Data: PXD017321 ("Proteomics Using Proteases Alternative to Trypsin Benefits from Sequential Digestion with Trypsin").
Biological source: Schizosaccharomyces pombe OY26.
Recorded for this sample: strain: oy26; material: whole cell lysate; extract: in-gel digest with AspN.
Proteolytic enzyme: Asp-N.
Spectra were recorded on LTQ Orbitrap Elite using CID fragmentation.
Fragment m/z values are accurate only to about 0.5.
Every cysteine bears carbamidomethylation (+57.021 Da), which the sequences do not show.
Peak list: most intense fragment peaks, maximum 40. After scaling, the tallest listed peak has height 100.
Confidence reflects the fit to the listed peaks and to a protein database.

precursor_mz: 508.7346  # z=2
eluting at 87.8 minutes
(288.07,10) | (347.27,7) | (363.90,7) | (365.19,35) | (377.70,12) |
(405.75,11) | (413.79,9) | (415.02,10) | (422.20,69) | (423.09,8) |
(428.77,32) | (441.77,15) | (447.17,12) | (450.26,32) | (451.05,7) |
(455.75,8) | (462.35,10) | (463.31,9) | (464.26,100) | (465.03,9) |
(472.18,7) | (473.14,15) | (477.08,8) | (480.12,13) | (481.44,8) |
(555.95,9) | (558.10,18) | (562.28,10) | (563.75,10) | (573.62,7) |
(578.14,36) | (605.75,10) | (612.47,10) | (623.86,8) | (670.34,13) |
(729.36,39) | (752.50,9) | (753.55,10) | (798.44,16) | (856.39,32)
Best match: [Acetyl]-MNPERWAA
Conf.: near certain
Bond coverage: 5 of 7
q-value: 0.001
Protein: UPF0744 protein C106.03 (SPBC106.03, Q9URV8)
Position in protein: 1-8
Species: Schizosaccharomyces pombe
Neutral mass: 1015.455 Da
Order not shown by the fragments: P3-R5
Fragment matches:
| m/z | ion |
|---|---|
| 288.07 | b2 |
| 347.27 | y3 |
| 365.19 | y6++ |
| 422.20 | y7++ |
| 428.77 | b6++ |
| 464.26 | b7++ |
| 670.34 | b5 |
| 729.36 | y6 |
| 856.39 | b6 |